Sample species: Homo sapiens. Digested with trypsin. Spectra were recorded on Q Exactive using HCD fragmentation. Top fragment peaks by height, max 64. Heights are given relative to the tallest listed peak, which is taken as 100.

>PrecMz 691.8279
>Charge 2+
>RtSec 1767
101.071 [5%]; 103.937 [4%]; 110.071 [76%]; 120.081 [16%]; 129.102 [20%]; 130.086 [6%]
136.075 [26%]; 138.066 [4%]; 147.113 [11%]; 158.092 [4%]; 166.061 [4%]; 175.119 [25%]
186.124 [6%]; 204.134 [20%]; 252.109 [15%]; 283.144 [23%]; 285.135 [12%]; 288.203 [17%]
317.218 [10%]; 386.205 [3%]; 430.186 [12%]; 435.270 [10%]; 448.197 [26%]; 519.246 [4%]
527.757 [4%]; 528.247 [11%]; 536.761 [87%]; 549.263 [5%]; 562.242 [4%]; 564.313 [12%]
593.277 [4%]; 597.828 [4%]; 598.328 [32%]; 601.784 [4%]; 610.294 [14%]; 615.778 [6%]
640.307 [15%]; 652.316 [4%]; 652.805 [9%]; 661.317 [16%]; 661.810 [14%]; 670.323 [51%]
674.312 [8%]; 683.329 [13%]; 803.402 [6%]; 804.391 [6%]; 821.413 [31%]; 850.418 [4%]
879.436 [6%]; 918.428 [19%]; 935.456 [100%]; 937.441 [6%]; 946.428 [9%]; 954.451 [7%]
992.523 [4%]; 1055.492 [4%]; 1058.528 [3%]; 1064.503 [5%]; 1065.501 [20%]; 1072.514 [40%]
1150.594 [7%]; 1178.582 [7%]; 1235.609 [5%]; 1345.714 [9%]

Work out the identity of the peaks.
immonium Q = 101.071 | immonium H = 110.071 | immonium F = 120.081 | immonium Y = 136.075 | y(1)-NH3 = 158.092 | y(1) = 175.119 | int(HN) = 252.109 | a(2) = 283.144 | int(FH) = 285.135 | y(2) = 288.203 | b(3)-H2O = 430.186 | y(3) = 435.270 | b(3) = 448.197 | int(EEFL) = 519.246 | y(8)-H2O^2 = 527.757 | y(8)-NH3^2 = 528.247 | y(8)^2 = 536.761 | b(4) = 562.242 | y(4) = 564.313 | y(9)-NH3^2 = 601.784 | y(9)^2 = 610.294 | y(6)-H2O = 803.402 | y(6)-NH3 = 804.391 | y(6) = 821.413 | y(7)-NH3 = 918.428 | y(7) = 935.456 | y(8)-NH3 = 1055.492 | y(8) = 1072.514

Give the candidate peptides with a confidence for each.
1. YFHNQEEFLR - 99%